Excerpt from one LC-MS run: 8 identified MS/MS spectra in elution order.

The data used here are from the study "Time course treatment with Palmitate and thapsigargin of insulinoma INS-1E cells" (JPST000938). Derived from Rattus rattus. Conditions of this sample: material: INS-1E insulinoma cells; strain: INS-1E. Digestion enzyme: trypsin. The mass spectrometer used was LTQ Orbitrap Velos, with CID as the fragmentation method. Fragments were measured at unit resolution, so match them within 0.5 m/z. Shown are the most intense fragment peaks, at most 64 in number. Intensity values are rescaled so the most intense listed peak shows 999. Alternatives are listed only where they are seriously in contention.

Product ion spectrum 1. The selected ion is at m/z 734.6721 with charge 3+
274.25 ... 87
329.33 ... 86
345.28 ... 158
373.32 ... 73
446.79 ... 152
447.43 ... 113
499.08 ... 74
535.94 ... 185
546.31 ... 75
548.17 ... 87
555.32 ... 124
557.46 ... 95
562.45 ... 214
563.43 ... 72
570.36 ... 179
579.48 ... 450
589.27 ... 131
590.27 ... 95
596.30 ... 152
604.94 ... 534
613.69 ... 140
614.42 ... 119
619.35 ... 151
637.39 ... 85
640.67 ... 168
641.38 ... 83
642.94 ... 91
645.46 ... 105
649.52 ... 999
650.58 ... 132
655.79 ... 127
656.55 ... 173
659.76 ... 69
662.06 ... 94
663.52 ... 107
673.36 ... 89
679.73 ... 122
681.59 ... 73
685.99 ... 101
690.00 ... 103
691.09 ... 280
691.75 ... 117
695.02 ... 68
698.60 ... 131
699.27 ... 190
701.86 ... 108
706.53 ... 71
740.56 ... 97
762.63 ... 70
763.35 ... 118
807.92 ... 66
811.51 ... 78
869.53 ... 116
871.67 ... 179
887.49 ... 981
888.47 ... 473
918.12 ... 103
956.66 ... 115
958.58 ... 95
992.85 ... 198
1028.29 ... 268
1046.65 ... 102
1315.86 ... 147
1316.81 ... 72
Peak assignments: 447.43 = b2, 562.45 = b3, 563.43 = b3 isotope, 579.48 = b9^2, 641.38 = b4-H2O, 649.52 = b11-H2O^2, 762.63 = b13-H2O^2, 869.53 = y9-H2O or y18-H2O^2, 871.67 = b15^2, 887.49 = y9, 888.47 = y9 isotope, 956.66 = b7, 958.58 = y10, 992.85 = b18^2, 1028.29 = b19^2, 1315.86 = b11, 1316.81 = b11 isotope
Candidate: (+304.21)-AADPPAENSSAPEAEQGGAE (prob. 0.90)
Modifications: an iTRAQ 8-plex tag on the N-terminus | Chemical formula: C83[13C]7H140N25[15N]O38 | Monoisotopic mass: 2201.0027 Da

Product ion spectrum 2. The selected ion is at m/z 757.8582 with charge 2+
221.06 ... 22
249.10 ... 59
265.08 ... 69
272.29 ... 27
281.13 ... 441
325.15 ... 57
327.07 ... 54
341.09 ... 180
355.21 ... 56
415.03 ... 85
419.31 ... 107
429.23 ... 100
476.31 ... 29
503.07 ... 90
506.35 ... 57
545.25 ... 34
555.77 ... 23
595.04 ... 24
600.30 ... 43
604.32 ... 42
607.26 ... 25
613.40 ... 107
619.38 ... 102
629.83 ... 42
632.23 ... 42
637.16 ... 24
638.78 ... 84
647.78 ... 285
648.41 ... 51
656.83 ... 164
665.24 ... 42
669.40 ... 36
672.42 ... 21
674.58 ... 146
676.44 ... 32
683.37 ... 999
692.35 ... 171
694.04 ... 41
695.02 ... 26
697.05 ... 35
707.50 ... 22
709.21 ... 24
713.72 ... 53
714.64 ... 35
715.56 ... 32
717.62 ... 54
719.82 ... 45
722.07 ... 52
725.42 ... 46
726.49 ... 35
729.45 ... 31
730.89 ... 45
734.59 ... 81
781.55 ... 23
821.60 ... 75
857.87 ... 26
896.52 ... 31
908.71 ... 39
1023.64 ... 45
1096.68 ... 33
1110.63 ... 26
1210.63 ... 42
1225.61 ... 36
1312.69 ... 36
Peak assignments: 272.29 = y3-H2O, 419.31 = b1, 506.35 = b2, 607.26 = y6, 619.38 = b3, 734.59 = b4, 821.60 = b5, 896.52 = y9, 1023.64 = b7, 1110.63 = b8, 1225.61 = b9, 1312.69 = b10
Candidate: (+304.21)-NSLDSSDSDSAL (prob. 0.90)
Modifications: an iTRAQ 8-plex tag on the N-terminus | Chemical formula: C53[13C]7H99N16[15N]O28 | Monoisotopic mass: 1513.7051 Da

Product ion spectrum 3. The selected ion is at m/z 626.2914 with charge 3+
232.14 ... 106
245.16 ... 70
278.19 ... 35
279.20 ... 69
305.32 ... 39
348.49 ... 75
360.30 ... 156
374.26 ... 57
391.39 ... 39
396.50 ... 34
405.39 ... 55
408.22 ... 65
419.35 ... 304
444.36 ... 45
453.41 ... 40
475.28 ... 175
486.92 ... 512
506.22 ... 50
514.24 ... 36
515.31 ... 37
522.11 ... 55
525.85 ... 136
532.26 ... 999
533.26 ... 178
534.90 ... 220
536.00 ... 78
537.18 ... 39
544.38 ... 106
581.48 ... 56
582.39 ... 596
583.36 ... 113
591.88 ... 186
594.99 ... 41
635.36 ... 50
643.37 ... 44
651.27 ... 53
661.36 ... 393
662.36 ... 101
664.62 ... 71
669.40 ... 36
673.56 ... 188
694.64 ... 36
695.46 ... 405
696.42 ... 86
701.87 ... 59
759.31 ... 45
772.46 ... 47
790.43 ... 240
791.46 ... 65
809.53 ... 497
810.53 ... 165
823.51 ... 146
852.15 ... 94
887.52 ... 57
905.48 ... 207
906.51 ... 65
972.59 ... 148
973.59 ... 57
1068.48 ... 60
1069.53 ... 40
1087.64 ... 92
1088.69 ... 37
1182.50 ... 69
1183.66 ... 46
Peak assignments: 232.14 = y2, 360.30 = y3, 391.39 = a1, 419.35 = b1, 453.41 = y8^2, 475.28 = y4, 486.92 = b5^2, 514.24 = y5-H2O, 515.31 = y5-NH3, 525.85 = y9-H2O^2, 532.26 = y5, 533.26 = y5 isotope, 534.90 = y9^2, 544.38 = b6^2, 582.39 = b2, 583.36 = b2 isotope, 591.88 = y10^2, 643.37 = y6-H2O, 661.36 = y6, 662.36 = y6 isotope, 673.56 = b8^2, 695.46 = b3, 696.42 = b3 isotope, 701.87 = b9^2, 790.43 = y7, 809.53 = b4, 810.53 = b4 isotope, 823.51 = b11^2, 852.15 = b12^2, 905.48 = y8, 906.51 = y8 isotope, 972.59 = b5, 973.59 = b5 isotope, 1068.48 = y9, 1069.53 = y9 isotope, 1087.64 = b6, 1088.69 = b6 isotope, 1182.50 = y10, 1183.66 = y10 isotope
Candidate: (+304.21)-NYLNYDEEGDQGR (prob. 0.99)
Modifications: an iTRAQ 8-plex tag on the N-terminus | Chemical formula: C72[13C]7H117N22[15N]O30 | Monoisotopic mass: 1875.8542 Da

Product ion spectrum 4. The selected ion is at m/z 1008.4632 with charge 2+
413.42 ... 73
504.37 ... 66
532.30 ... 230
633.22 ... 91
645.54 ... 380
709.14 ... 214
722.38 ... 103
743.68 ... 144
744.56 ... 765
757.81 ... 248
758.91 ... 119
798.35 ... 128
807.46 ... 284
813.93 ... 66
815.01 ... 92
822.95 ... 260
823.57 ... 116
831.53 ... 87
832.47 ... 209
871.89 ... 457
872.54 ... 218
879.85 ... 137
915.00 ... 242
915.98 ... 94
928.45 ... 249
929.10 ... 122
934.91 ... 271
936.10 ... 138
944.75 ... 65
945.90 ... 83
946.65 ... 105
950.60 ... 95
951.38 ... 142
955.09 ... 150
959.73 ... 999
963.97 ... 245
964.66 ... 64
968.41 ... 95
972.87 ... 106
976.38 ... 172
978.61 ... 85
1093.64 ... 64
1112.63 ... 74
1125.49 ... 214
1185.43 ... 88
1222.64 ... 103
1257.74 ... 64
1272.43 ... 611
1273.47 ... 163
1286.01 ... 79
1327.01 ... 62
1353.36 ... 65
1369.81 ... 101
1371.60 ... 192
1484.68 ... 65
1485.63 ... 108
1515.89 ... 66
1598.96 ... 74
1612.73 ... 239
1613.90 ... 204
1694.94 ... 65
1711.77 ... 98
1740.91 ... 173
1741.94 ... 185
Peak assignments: 504.37 = a2, 532.30 = b2, 645.54 = b3, 744.56 = b4, 831.53 = b5, 928.45 = b6-H2O, 946.65 = b6, 1093.64 = b7, 1185.43 = y9, 1222.64 = b8, 1272.43 = y10, 1273.47 = y10 isotope, 1353.36 = y11-H2O, 1369.81 = b9, 1371.60 = y11, 1484.68 = y12, 1612.73 = b11, 1613.90 = b11 isotope, 1740.91 = b12, 1741.94 = b12 isotope
Candidate: (+304.21)-NILVSDM(+15.99)EM(+15.99)NEQQE (prob. 0.99)
Modifications: an iTRAQ 8-plex tag on the N-terminus, oxidation on M7 and oxidation on M9 | Chemical formula: C74[13C]7H134N21[15N]O33S2 | Monoisotopic mass: 2014.9130 Da

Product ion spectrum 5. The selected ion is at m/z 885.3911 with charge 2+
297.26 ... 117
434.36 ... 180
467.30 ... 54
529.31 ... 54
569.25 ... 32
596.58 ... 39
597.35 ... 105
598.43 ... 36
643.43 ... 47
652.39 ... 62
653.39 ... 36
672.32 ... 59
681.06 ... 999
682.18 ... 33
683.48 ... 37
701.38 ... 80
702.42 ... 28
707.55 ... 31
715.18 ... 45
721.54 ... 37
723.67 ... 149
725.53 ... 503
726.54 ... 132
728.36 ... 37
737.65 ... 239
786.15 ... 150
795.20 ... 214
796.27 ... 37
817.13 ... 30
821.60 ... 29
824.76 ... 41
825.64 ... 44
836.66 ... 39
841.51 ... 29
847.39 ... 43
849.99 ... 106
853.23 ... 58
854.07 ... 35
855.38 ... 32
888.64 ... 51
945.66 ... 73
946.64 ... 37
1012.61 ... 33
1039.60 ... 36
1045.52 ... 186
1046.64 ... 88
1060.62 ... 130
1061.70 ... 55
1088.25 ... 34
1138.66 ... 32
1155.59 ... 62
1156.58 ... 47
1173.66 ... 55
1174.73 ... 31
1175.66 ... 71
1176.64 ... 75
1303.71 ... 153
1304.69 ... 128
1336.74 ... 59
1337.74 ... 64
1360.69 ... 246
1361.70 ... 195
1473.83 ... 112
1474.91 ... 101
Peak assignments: 297.26 = y2, 434.36 = b1, 467.30 = y4, 597.35 = b2, 598.43 = b2 isotope, 707.55 = b3-H2O, 725.53 = b3, 726.54 = b3 isotope, 888.64 = b4, 945.66 = b5, 946.64 = b5 isotope, 1045.52 = y9, 1046.64 = y9 isotope, 1060.62 = b6, 1061.70 = b6 isotope, 1155.59 = y10-H2O, 1173.66 = y10, 1174.73 = y10 isotope, 1175.66 = b7, 1303.71 = b8, 1304.69 = b8 isotope, 1336.74 = y11, 1360.69 = b9, 1361.70 = b9 isotope, 1473.83 = b10, 1474.91 = b10 isotope
Candidate: (+304.21)-EYQYGDDQGIDY (prob. 0.99)
Modifications: an iTRAQ 8-plex tag on the N-terminus | Chemical formula: C71[13C]7H108N17[15N]O29 | Monoisotopic mass: 1768.7735 Da

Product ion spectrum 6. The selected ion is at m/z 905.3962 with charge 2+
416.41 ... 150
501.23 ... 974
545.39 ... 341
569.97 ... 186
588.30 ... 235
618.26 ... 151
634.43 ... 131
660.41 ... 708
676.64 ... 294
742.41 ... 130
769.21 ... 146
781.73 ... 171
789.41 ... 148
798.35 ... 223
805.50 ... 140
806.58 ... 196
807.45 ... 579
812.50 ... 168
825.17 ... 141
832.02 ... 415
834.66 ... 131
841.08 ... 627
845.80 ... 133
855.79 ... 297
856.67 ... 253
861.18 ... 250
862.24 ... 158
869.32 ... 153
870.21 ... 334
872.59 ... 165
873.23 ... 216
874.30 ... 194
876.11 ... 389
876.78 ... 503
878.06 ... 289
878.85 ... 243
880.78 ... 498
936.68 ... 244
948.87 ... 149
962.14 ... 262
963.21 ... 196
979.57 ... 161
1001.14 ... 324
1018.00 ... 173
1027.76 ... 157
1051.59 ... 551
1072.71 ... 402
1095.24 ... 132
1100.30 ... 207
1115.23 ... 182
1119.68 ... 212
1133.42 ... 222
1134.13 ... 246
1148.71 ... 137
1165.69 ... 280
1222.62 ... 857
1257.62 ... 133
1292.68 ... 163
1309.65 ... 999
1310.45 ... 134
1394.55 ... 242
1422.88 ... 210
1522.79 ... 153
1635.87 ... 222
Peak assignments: 416.41 = y3, 501.23 = b5, 545.39 = y4, 588.30 = b6, 660.41 = y5, 742.41 = b8-NH3, 769.21 = y13^2, 807.45 = y6, 812.50 = y14^2, 841.08 = y15^2, 1051.59 = y8, 1133.42 = b11-NH3, 1165.69 = y9, 1222.62 = y10, 1309.65 = y11, 1394.55 = b13, 1522.79 = b14, 1635.87 = b15
Candidate: (+42.01)-SGSNLSGNDEFDEQLR (prob. 0.99)
Modifications: acetylation on the N-terminus | Chemical formula: C73H112N22O32 | Monoisotopic mass: 1808.7813 Da

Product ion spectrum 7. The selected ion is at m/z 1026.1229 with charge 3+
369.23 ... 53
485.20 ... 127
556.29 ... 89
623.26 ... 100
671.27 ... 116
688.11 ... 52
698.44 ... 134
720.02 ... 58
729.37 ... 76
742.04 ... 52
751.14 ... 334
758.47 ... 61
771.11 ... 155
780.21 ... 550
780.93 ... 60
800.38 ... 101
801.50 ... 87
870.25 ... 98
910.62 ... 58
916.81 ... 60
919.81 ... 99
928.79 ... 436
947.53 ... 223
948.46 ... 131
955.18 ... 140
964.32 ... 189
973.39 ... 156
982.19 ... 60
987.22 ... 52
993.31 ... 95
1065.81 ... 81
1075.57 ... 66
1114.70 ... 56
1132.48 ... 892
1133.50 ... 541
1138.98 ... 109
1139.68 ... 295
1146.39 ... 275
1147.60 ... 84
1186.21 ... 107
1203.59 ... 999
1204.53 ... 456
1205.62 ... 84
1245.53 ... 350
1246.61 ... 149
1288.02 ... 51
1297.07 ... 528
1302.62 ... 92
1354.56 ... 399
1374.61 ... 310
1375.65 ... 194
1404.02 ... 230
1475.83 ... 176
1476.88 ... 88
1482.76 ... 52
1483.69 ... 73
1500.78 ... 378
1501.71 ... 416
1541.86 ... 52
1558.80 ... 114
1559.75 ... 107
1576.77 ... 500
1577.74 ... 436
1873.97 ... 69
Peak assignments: 485.20 = y4, 556.29 = y5, 671.27 = y6, 688.11 = b9^2, 698.44 = b3, 742.04 = y14-H2O^2, 751.14 = y14^2, 800.38 = y7, 870.25 = b5, 916.81 = y17^2, 928.79 = b14-H2O^2, 947.53 = y8, 948.46 = y8 isotope, 964.32 = b15-H2O^2, 973.39 = b15^2, 1065.81 = b17^2, 1075.57 = y9, 1114.70 = y10-H2O, 1132.48 = y10, 1133.50 = y10 isotope, 1138.98 = b18^2, 1146.39 = b7, 1203.59 = y11, 1204.53 = y11 isotope, 1245.53 = b8, 1246.61 = b8 isotope, 1297.07 = b21^2, 1302.62 = y12, 1354.56 = b22^2, 1374.61 = b9, 1375.65 = b9 isotope, 1404.02 = b23^2, 1475.83 = b10, 1476.88 = b10 isotope, 1482.76 = y14-H2O, 1483.69 = y14-NH3, 1500.78 = y14, 1501.71 = y14 isotope, 1558.80 = b11-H2O, 1559.75 = b11-H2O isotope, 1576.77 = b11, 1577.74 = b11 isotope, 1873.97 = b14
Candidate: (+304.21)-TYEDGM(+15.99)EVETTPTVAGQFEDADVDH (prob. 0.99)
Modifications: an iTRAQ 8-plex tag on the N-terminus and oxidation on M6 | Chemical formula: C123[13C]7H194N31[15N]O52S | Monoisotopic mass: 3075.3446 Da

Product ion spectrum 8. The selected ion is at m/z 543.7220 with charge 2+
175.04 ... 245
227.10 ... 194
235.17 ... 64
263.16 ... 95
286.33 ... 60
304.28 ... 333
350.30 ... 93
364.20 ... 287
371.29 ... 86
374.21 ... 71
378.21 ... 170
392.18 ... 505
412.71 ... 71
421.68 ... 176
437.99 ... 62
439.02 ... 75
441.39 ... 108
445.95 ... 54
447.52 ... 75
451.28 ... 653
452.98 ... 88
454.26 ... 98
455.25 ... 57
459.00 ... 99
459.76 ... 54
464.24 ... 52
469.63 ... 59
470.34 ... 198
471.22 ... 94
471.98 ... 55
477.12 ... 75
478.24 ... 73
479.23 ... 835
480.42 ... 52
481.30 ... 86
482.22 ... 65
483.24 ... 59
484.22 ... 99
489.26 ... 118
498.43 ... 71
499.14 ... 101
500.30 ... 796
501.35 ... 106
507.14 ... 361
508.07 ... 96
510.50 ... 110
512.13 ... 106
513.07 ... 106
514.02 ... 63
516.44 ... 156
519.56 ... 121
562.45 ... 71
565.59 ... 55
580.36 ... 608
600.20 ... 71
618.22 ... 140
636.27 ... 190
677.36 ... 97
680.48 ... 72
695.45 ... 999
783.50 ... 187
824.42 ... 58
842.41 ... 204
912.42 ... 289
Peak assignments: 175.04 = y1, 227.10 = b2-H2O, 304.28 = y2, 364.20 = a3, 374.21 = b3-H2O, 392.18 = b3, 421.68 = y6^2, 451.28 = y3, 479.23 = y7^2, 489.26 = b4-H2O, 507.14 = b4, 508.07 = b4 isotope, 562.45 = y4-H2O, 580.36 = y4, 618.22 = b5-H2O, 636.27 = b5, 677.36 = y5-H2O, 695.45 = y5, 824.42 = y6-H2O, 842.41 = y6, 912.42 = b7
Candidate: (+42.01)-SDFDEFER (prob. 0.99)
Modifications: acetylation on the N-terminus | Chemical formula: C47H63N11O19 | Monoisotopic mass: 1085.4302 Da